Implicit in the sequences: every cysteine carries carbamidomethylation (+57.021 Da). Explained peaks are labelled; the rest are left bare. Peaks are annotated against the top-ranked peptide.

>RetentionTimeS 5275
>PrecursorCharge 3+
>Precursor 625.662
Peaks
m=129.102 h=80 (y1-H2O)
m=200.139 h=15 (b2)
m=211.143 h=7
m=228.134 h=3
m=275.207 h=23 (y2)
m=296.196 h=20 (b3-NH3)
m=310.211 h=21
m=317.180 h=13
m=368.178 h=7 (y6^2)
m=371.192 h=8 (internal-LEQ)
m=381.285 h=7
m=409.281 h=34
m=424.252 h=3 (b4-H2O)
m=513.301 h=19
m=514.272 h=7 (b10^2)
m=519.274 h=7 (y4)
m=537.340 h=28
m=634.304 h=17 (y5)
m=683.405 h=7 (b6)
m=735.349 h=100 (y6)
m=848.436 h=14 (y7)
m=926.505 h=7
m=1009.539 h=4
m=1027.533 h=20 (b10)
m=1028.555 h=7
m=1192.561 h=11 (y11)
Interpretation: AKLEQIGADTITDEDKK (very high, 99%)
Theoretical neutral mass: 1873.9633 Da
Share of listed intensity explained: 69%
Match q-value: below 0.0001
Species: Pseudomonas putida
Precursor neutral mass: 1873.964 Da
Order not fixed by the main ion series: A1-K2, L3-I6, G7-T10, E14-D15

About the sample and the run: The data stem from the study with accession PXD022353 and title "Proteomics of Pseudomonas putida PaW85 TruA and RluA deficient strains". The biological material was derived from Pseudomonas putida KT2440. Sample details: strain: PaW85 (KT2440 isogenic); material: whole cells; genotype: wild type; medium: M9 glucose + casamino acids; time: mid-log phase. Cleavage enzyme: trypsin. The instrument was LTQ Orbitrap XL.